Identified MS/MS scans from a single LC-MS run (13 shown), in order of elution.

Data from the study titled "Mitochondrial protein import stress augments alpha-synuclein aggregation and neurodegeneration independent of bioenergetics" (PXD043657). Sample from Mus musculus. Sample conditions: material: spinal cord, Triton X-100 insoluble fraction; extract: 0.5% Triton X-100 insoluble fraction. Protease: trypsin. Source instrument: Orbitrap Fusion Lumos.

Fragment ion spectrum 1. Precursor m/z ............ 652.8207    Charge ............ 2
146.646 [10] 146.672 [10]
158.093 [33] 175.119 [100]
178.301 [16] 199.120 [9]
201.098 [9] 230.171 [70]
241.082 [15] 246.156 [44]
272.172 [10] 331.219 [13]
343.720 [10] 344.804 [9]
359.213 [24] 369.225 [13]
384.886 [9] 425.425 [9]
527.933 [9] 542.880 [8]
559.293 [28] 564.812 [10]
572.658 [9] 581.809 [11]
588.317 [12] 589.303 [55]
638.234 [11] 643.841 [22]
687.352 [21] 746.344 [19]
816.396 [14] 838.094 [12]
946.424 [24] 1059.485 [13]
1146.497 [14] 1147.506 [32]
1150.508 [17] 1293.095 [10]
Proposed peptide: [TMT6plex]-EAEQENEAR (99%)
Theoretical neutral mass: 1303.6207 Da | Order not fixed by the main ion series: A2-E3, N6-E7
Labelled peaks: 175.119 = y1 +R; 246.156 = y2 +A; 746.344 = y6; 946.424 = y8 +AE; 359.213 = b1 +[TMT6plex]-E; 559.293 = b3 +AE; 687.352 = b4 +Q; 816.396 = b5 +E; 1059.485 = b7 +NE; 158.093 = y1-NH3; 331.219 = a1; 230.171 = cleaved tag

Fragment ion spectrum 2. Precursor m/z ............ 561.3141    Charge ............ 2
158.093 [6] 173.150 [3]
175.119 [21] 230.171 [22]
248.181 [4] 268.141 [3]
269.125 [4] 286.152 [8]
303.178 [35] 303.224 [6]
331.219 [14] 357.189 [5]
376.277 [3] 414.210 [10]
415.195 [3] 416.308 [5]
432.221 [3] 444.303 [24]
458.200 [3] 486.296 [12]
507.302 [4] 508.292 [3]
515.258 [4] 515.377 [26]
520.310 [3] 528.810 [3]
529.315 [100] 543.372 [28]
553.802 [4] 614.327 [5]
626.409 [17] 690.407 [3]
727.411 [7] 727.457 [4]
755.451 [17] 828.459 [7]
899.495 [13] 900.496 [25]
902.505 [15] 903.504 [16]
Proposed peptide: [TMT6plex]-TLVM[Oxidation]EQR (99%)
Theoretical neutral mass: 1120.6113 Da | Order not fixed by the main ion series: none
Labelled peaks: 175.119 = y1 +R; 303.178 = y2 +Q; 432.221 = y3 +E; 331.219 = b1 +[TMT6plex]-T; 444.303 = b2 +L; 543.372 = b3 +V; 690.407 = b4 +M[Oxidation]; 158.093 = y1-NH3; 286.152 = y2-NH3; 414.210 = y3-H2O; 415.195 = y3-NH3; 515.258 = y4-CH4SO; 614.327 = y5-CH4SO; 727.411 = y6-CH4SO; 626.409 = b4-CH4SO; 755.451 = b5-CH4SO; 303.224 = a1; 416.308 = a2; 515.377 = a3; 529.315 = precursor-CH4SO++; 230.171 = cleaved tag

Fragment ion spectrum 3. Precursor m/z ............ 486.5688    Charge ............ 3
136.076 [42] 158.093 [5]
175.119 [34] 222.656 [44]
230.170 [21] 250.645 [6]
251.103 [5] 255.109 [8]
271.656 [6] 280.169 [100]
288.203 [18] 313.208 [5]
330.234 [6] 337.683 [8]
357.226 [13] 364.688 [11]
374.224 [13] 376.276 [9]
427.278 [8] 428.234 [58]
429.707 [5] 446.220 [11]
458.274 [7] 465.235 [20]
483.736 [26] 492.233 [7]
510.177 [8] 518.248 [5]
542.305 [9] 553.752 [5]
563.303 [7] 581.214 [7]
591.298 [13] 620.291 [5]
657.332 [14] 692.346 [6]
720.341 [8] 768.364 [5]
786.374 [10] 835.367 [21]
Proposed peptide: [TMT6plex]-M[Oxidation]DYEDDRLR (99%)
Theoretical neutral mass: 1456.6819 Da | Order not fixed by the main ion series: M1-D2, Y3-E4
Labelled peaks: 175.119 = y1 +R; 288.203 = y2 +L; 222.656 = y3++ +R; 280.169 = y4++ +D; 337.683 = y5++ +D; 483.736 = y7++ +YE; 492.233 = b2 +[TMT6plex]-M[Oxidation]D; 158.093 = y1-NH3; 427.278 = y3-NH3; 542.305 = y4-NH3; 271.656 = y4-NH3++; 657.332 = y5-NH3; 786.374 = y6-NH3; 428.234 = b2-CH4SO; 591.298 = b3-CH4SO; 720.341 = b4-CH4SO; 835.367 = b5-CH4SO; 465.235 = precursor-CH4SO+++; 136.076 = Y immonium; 230.170 = cleaved tag

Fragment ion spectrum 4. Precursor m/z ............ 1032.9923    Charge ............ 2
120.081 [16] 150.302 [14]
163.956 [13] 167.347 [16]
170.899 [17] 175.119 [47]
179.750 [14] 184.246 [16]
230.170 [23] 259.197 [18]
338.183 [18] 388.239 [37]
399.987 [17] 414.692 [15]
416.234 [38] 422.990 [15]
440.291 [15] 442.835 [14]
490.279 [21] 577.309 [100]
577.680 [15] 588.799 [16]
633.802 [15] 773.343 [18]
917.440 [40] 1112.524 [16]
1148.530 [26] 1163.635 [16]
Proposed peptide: [TMT6plex]-GEVTEGDAQEQDSPAFR (90%)
Theoretical neutral mass: 2063.9599 Da | Order not fixed by the main ion series: G1-E2, V3-D7, A8-D12, P14-F16
Labelled peaks: 175.119 = y1 +R; 490.279 = y4 +PAF; 577.309 = y5 +S; 1148.530 = y10; 416.234 = b2 +[TMT6plex]-GE; 917.440 = b7; 259.197 = a1; 388.239 = a2; 120.081 = F immonium; 230.170 = cleaved tag

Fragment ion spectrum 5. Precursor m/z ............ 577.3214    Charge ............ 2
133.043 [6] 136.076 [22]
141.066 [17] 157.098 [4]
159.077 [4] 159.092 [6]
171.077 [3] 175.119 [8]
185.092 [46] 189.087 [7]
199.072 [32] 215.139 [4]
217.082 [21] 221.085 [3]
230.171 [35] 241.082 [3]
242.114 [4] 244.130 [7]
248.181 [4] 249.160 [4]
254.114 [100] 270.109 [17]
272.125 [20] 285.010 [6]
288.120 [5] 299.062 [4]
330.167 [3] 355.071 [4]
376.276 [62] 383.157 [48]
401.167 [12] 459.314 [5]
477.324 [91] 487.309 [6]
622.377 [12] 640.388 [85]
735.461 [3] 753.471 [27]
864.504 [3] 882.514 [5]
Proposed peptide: [Acetyl]-AASELYTK[TMT6plex] (99%)
Theoretical neutral mass: 1152.6229 Da | Order not fixed by the main ion series: A1-A2
Labelled peaks: 376.276 = y1 +K[TMT6plex]; 477.324 = y2 +T; 640.388 = y3 +Y; 753.471 = y4 +L; 882.514 = y5 +E; 185.092 = b2 +[Acetyl]-AA; 272.125 = b3 +S; 401.167 = b4 +E; 459.314 = y2-H2O; 622.377 = y3-H2O; 735.461 = y4-H2O; 864.504 = y5-H2O; 254.114 = b3-H2O; 383.157 = b4-H2O; 157.098 = a2; 244.130 = a3; 141.066 = int(AS-H2O); 159.077 = int(AS); 189.087 = int(SE-CO); 199.072 = int(SE-H2O); 217.082 = int(SE); 270.109 = int(ASE-H2O); 288.120 = int(ASE); 330.167 = int(SEL); 136.076 = Y immonium; 230.171 = cleaved tag

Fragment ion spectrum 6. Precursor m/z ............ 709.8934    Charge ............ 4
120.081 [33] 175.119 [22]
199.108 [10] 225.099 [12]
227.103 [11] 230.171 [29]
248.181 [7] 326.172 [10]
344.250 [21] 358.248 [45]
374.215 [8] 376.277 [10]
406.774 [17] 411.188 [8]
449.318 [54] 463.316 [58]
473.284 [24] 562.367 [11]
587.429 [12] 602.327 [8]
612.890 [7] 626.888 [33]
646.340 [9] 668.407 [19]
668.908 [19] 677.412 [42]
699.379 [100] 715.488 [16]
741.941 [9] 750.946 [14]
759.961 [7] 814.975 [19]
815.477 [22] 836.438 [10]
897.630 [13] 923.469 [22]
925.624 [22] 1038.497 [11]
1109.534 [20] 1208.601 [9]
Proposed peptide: [TMT6plex]-K[TMT6plex]QPIPTETFQVADSHPEVAQR (99%)
Theoretical neutral mass: 2835.5285 Da | Order not fixed by the main ion series: P5-T6, A19-Q20
Labelled peaks: 175.119 = y1 +R; 374.215 = y3 +AQ; 473.284 = y4 +V; 602.327 = y5 +E; 699.379 = y6 +P; 836.438 = y7 +H; 923.469 = y8 +S; 1038.497 = y9 +D; 1109.534 = y10 +A; 1208.601 = y11 +V; 587.429 = b1 +[TMT6plex]-K[TMT6plex]; 715.488 = b2 +Q; 358.248 = b2++; 406.774 = b3++ +P; 925.624 = b4 +I; 463.316 = b4++; 562.367 = b6++ +PT; 626.888 = b7++ +E; 677.412 = b8++ +T; 750.946 = b9++ +F; 814.975 = b10++ +Q; 668.407 = b8-H2O++; 741.941 = b9-H2O++; 897.630 = a4; 199.108 = int(PT); 225.099 = int(SH); 227.103 = int(PE); 326.172 = int(PEV); 120.081 = F immonium; 230.171 = cleaved tag; 668.908 = b8-H2O++ iso1; 815.477 = b10++ iso1

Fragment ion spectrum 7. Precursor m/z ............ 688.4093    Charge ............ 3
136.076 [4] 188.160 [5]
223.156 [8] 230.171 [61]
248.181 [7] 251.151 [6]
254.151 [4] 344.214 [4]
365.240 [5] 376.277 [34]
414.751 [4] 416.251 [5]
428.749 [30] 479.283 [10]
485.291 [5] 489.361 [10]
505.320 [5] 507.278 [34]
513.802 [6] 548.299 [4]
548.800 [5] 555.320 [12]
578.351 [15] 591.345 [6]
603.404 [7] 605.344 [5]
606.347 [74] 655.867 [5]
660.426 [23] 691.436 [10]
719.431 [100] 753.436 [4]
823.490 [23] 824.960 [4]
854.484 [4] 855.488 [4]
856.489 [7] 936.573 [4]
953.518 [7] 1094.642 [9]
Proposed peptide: [TMT6plex]-GGYVLHIGTIYGNLK[TMT6plex] (99%)
Theoretical neutral mass: 2062.1981 Da | Order not fixed by the main ion series: G1-G2
Labelled peaks: 376.277 = y1 +K[TMT6plex]; 489.361 = y2 +L; 603.404 = y3 +N; 660.426 = y4 +G; 823.490 = y5 +Y; 936.573 = y6 +I; 1094.642 = y8 +GT; 344.214 = b2 +[TMT6plex]-GG; 507.278 = b3 +Y; 606.347 = b4 +V; 719.431 = b5 +L; 856.489 = b6 +H; 428.749 = b6++; 485.291 = b7++ +I; 513.802 = b8++ +G; 555.320 = b9-H2O++; 479.283 = a3; 578.351 = a4; 691.436 = a5; 223.156 = int(LH-CO); 251.151 = int(LH); 136.076 = Y immonium; 230.171 = cleaved tag

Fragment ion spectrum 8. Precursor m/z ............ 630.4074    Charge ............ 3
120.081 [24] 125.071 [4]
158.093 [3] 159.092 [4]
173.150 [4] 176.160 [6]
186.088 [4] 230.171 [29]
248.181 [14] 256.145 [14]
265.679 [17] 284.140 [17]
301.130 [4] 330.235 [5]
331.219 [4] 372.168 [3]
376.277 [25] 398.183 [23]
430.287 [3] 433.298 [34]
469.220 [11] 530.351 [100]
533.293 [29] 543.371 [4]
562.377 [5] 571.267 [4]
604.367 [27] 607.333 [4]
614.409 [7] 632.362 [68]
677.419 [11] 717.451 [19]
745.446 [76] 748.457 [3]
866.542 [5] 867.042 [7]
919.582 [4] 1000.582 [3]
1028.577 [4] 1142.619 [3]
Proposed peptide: [TMT6plex]-TVLAISRPFISVK[TMT6plex] (90%)
Theoretical neutral mass: 1888.1915 Da | Order not fixed by the main ion series: I5-R7, P8-I10, S11-V12
Labelled peaks: 376.277 = y1 +K[TMT6plex]; 562.377 = y3 +SV; 919.582 = y6 +PFI; 331.219 = b1 +[TMT6plex]-T; 430.287 = b2 +V; 543.371 = b3 +L; 614.409 = b4 +A; 120.081 = F immonium; 230.171 = cleaved tag

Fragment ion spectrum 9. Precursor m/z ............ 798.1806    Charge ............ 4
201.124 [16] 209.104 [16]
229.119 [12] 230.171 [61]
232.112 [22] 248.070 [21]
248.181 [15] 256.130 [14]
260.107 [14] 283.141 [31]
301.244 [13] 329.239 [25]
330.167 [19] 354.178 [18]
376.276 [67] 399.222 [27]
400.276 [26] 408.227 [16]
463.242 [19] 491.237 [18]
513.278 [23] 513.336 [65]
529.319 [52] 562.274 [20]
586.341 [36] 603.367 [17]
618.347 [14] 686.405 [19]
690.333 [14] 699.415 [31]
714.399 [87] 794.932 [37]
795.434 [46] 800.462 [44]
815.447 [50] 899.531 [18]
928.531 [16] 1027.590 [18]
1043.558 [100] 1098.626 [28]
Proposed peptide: [TMT6plex]-VAEGQTLDLSC[Carbamidomethyl]VVPGQAHAQVTWHK[TMT6plex] (99%)
Theoretical neutral mass: 3188.6806 Da | Order not fixed by the main ion series: L9-V13, P14-A17
Labelled peaks: 376.276 = y1 +K[TMT6plex]; 513.336 = y2 +H; 699.415 = y3 +W; 800.462 = y4 +T; 899.531 = y5 +V; 1027.590 = y6 +Q; 1098.626 = y7 +A; 618.347 = y8++ +H; 794.932 = y12++; 329.239 = b1 +[TMT6plex]-V; 400.276 = b2 +A; 529.319 = b3 +E; 586.341 = b4 +G; 714.399 = b5 +Q; 815.447 = b6 +T; 928.531 = b7 +L; 1043.558 = b8 +D; 301.244 = a1; 686.405 = a5; 201.124 = int(LS); 209.104 = int(AH); 229.119 = int(LD); 232.112 = int(C[Carbamidomethyl]V-CO); 248.070 = int(SC[Carbamidomethyl]); 260.107 = int(C[Carbamidomethyl]V); 283.141 = int(PGQ); 330.167 = int(TLD); 354.178 = int(PGQA); 491.237 = int(PGQAH); 562.274 = int(PGQAHA); 230.171 = cleaved tag; 795.434 = y12++ iso1

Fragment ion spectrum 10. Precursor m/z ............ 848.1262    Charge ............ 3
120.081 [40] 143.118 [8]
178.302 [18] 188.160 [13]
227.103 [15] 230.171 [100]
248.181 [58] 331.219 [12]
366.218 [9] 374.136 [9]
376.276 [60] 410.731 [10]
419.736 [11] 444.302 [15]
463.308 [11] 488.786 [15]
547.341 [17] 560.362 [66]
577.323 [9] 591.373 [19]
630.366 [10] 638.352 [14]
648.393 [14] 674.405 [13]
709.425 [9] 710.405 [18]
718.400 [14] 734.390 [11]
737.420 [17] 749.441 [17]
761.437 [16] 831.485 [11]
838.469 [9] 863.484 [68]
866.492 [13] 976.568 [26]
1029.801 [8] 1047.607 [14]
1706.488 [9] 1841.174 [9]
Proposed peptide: [TMT6plex]-TLFGTNLASQFDGLSSNPSK[TMT6plex] (99%)
Theoretical neutral mass: 2541.3481 Da | Order not fixed by the main ion series: S9-S15
Labelled peaks: 376.276 = y1 +K[TMT6plex]; 463.308 = y2 +S; 560.362 = y3 +P; 674.405 = y4 +N; 761.437 = y5 +S; 331.219 = b1 +[TMT6plex]-T; 444.302 = b2 +L; 591.373 = b3 +F; 648.393 = b4 +G; 749.441 = b5 +T; 863.484 = b6 +N; 976.568 = b7 +L; 1047.607 = b8 +A; 120.081 = F immonium; 230.171 = cleaved tag

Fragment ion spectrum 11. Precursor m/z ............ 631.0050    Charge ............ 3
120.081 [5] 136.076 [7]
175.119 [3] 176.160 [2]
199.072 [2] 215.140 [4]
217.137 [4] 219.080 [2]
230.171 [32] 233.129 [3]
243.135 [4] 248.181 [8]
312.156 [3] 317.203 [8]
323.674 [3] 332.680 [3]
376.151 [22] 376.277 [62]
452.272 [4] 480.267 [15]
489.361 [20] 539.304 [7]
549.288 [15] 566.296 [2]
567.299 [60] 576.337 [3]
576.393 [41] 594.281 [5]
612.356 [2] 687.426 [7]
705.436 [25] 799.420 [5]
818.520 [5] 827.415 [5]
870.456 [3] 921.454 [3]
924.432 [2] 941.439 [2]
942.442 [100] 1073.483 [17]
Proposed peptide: [TMT6plex]-SYSPYDMLESIK[TMT6plex] (99%)
Theoretical neutral mass: 1889.9850 Da | Order not fixed by the main ion series: P4-Y5
Labelled peaks: 376.277 = y1 +K[TMT6plex]; 489.361 = y2 +I; 576.393 = y3 +S; 705.436 = y4 +E; 818.520 = y5 +L; 317.203 = b1 +[TMT6plex]-S; 480.267 = b2 +Y; 567.299 = b3 +S; 827.415 = b5 +PY; 942.442 = b6 +D; 1073.483 = b7 +M; 687.426 = y4-H2O; 549.288 = b3-H2O; 924.432 = b6-H2O; 452.272 = a2; 539.304 = a3; 799.420 = a5; 215.140 = int(LE-CO); 243.135 = int(LE); 376.151 = int(PYD); 136.076 = Y immonium; 230.171 = cleaved tag

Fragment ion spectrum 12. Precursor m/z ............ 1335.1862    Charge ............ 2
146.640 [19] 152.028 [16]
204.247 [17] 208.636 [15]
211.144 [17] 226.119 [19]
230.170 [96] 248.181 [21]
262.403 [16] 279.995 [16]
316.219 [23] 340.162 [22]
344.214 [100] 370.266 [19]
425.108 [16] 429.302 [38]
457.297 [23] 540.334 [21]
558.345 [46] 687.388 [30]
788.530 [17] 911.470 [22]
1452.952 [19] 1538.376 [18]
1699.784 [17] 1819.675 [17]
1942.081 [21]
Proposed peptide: [TMT6plex]-NITEPLC[Carbamidomethyl]SLDISWPQNATQPR (90%)
Theoretical neutral mass: 2668.3482 Da | Order not fixed by the main ion series: P5-W13, P14-R21
Labelled peaks: 911.470 = y8; 344.214 = b1 +[TMT6plex]-N; 457.297 = b2 +I; 558.345 = b3 +T; 687.388 = b4 +E; 540.334 = b3-H2O; 316.219 = a1; 429.302 = a2; 211.144 = int(PL); 226.119 = int(PQ); 340.162 = int(PQN); 230.170 = cleaved tag

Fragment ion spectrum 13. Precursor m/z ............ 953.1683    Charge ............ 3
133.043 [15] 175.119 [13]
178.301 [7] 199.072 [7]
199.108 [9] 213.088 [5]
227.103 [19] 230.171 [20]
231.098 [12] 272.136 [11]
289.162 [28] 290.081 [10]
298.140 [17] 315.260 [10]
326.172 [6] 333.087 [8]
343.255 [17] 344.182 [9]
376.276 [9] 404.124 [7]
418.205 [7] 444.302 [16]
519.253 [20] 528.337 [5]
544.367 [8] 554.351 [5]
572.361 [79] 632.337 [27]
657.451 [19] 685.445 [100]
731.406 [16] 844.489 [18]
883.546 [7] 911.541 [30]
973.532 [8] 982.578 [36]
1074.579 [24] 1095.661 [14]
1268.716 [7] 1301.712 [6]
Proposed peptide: [TMT6plex]-LTQLPEAIGDC[Carbamidomethyl]ENLTELVLTENR (99%)
Theoretical neutral mass: 2856.4742 Da | Order not fixed by the main ion series: P5-E6, G9-E12, N13-L14
Labelled peaks: 175.119 = y1 +R; 289.162 = y2 +N; 418.205 = y3 +E; 519.253 = y4 +T; 632.337 = y5 +L; 731.406 = y6 +V; 844.489 = y7 +L; 973.532 = y8 +E; 1074.579 = y9 +T; 1301.712 = y11 +NL; 343.255 = b1 +[TMT6plex]-L; 444.302 = b2 +T; 572.361 = b3 +Q; 685.445 = b4 +L; 911.541 = b6 +PE; 982.578 = b7 +A; 1095.661 = b8 +I; 272.136 = y2-NH3; 554.351 = b3-H2O; 315.260 = a1; 544.367 = a3; 657.451 = a4; 883.546 = a6; 199.108 = int(PE-CO); 213.088 = int(TE-H2O); 227.103 = int(PE); 231.098 = int(TE); 290.081 = int(C[Carbamidomethyl]E); 298.140 = int(PEA); 326.172 = int(LTE-H2O); 333.087 = int(GDC[Carbamidomethyl]); 344.182 = int(LTE); 404.124 = int(C[Carbamidomethyl]EN); 133.043 = C(cam) immonium; 230.171 = cleaved tag